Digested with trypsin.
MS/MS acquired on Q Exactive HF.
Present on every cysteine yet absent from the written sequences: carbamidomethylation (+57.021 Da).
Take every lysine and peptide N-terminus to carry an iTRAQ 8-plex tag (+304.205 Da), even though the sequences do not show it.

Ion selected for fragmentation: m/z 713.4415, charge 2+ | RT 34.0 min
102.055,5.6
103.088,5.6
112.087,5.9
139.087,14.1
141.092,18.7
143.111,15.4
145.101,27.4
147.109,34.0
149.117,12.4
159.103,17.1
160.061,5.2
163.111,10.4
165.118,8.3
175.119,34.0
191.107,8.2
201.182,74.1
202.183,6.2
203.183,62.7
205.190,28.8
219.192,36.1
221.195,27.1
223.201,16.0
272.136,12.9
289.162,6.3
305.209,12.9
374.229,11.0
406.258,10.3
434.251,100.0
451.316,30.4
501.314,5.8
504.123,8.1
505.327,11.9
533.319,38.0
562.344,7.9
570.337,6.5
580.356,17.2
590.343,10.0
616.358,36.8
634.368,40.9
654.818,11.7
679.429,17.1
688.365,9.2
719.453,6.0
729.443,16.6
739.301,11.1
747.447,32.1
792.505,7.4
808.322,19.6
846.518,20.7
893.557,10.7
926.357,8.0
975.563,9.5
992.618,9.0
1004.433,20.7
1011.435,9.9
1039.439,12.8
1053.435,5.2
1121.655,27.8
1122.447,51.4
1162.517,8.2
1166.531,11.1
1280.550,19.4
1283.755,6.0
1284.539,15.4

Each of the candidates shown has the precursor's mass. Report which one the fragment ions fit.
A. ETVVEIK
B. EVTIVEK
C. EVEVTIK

It's B: EVTIVEK.

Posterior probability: 0.99
Fragment matches:
451.316	y1
580.356	y2
679.429	y3
792.505	y4
893.557	y5
992.618	y6
434.251	b1
533.319	b2
634.368	b3
747.447	b4
846.518	b5
975.563	b6
562.344	y2-18
616.358	b3-18
729.443	b4-18
406.258	a1
505.327	a2
719.453	a4
102.055	Imm-E
305.209	tag ion